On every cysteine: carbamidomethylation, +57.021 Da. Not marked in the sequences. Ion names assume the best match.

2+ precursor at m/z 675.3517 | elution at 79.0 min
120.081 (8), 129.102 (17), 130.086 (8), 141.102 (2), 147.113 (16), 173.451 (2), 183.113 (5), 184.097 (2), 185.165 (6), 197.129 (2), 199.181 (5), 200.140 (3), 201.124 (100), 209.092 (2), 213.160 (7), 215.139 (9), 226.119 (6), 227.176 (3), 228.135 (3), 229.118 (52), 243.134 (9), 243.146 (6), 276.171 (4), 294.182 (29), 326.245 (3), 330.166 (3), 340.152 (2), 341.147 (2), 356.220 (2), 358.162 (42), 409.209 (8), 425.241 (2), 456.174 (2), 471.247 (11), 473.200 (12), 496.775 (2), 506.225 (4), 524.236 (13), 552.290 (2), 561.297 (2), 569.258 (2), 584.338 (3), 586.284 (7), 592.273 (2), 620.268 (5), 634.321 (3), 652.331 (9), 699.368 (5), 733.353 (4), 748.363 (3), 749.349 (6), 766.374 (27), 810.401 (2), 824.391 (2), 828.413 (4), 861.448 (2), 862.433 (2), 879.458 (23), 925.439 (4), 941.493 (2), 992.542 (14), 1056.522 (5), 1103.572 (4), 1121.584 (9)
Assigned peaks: y1 +K 147.113, y2 +F 294.182, y3 +D 409.209, y4 +D 524.236, y5 +K 652.331, y6 +N 766.374, y7 +I 879.458, y8 +L 992.542, y8^2 496.775, y9 +E 1121.584, y9^2 561.297, b2 +DL 229.118, b3 +E 358.162, b4 +L 471.247, b8 941.493, b9 +D 1056.522, y1-H2O 129.102, y1-NH3 130.086, y2-H2O 276.171, y4-H2O 506.225, y5-H2O 634.321, y6-H2O 748.363, y6-NH3 749.349, y7-H2O 861.448, y7-NH3 862.433, y9-H2O 1103.572, y9-H2O^2 552.290, b3-H2O 340.152, a2 201.124, a3 330.166, int LI-CO 199.181, int IN-CO 200.140, int LE-CO 215.139, int LI 227.176, int IN 228.135, int LE 243.134, int NK 243.146, int LEL 356.220, int NKDD 473.200, Imm-F 120.081
Peptide: DLELINKDDFK
Certainty: 99%
Competing matches: nothing close
Cleavages seen: 9 of 10
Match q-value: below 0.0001
Protein: Aspartate--tRNA ligase (aspS, Q8RGJ4)
Location: 419-429
Protein's organism: Fusobacterium nucleatum

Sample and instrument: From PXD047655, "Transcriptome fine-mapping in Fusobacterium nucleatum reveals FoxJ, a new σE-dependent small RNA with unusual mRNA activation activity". The sample analysed here came from Fusobacterium nucleatum subsp. nucleatum ATCC 23726. Sample conditions: strain: ATCC 23726; material: cells; genome: NZ_CP028109.1. The protein sample was treated with trypsin for digestion. Which instrument and fragmentation? Orbitrap Fusion and HCD.